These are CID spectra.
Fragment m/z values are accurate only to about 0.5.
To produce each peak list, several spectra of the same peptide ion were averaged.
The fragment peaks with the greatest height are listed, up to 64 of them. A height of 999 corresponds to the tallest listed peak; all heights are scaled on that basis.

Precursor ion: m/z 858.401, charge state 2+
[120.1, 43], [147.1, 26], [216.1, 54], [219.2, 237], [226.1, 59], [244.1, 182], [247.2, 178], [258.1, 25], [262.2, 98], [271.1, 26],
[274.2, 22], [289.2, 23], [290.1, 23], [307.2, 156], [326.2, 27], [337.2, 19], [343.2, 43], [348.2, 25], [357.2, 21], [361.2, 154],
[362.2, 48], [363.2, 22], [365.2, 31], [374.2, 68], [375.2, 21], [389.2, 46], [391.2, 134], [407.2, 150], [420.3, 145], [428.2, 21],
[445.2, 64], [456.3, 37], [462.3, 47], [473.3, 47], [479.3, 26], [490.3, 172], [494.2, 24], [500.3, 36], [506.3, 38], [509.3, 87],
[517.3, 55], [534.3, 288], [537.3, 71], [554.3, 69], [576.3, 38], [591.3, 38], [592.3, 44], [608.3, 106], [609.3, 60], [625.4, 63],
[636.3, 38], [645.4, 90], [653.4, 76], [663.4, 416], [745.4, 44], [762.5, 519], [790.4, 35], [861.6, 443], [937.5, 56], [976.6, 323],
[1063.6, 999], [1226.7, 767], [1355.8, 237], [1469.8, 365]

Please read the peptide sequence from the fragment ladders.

The precursor ion (m/z 858.401, charge 2+) has a neutral mass of 1714.787 Da.

y series, reading in from the C-terminus, initial value water plus a proton (19.018):
y1 147.1: +128.1 = K/Q
y 307.2: +160.1 = perhaps C + G (order unknown)
y 420.3: +113.1 = L/I
y 534.3: +114.0 = N
y 663.4: +129.1 = E
y 762.5: +99.1 = V
y 861.6: +99.1 = V
y 976.6: +115.0 = D
y 1063.6: +87.0 = S
y 1226.7: +163.1 = Y
y 1355.8: +129.1 = E
y 1469.8: +114.0 = N
MH+ minus the last y ion: 246.0 = perhaps D + M, or F + V, or M(+15.99) + V (order unknown)

From a start of one proton (1.007), the b ions read from the N-terminal end:
b2 247.2: +246.2 = perhaps D + M, or F + V, or M(+15.99) + V (order unknown)
b3 361.2: +114.0 = N
b4 490.3: +129.1 = E
b5 653.4: +163.1 = Y

These steps get as far as <246.2>NEYSDVVENL<160.1>(K/Q), leaving the gaps open. Leu and Ile weigh the same, so both are written L.

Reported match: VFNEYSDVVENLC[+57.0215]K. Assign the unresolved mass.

VF weighs 246.137, for the gap of 246.2.
C[+57.0215] weighs 160.031, for the gap of 160.1.
The whole peptide comes to 1714.787 Da, against 1714.787 measured.

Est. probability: 99%
What each peak is: {"120.1": "immonium F", "147.1": "y1", "219.2": "a2", "247.2": "b2", "289.2": "y2-H2O", "290.1": "y2-NH3", "307.2": "y2", "343.2": "b3-H2O", "361.2": "b3", "362.2": "b3 M+1", "420.3": "y3", "462.3": "a4", "473.3": "b4-NH3", "490.3": "b4", "517.3": "y4-NH3", "534.3": "y4", "625.4": "a5", "636.3": "b5-NH3", "645.4": "y5-H2O", "653.4": "b5", "663.4": "y5", "745.4": "y6-NH3", "762.5": "y6", "861.6": "y7", "937.5": "b8-NH3", "976.6": "y8", "1063.6": "y9", "1226.7": "y10", "1355.8": "y11", "1469.8": "y12"}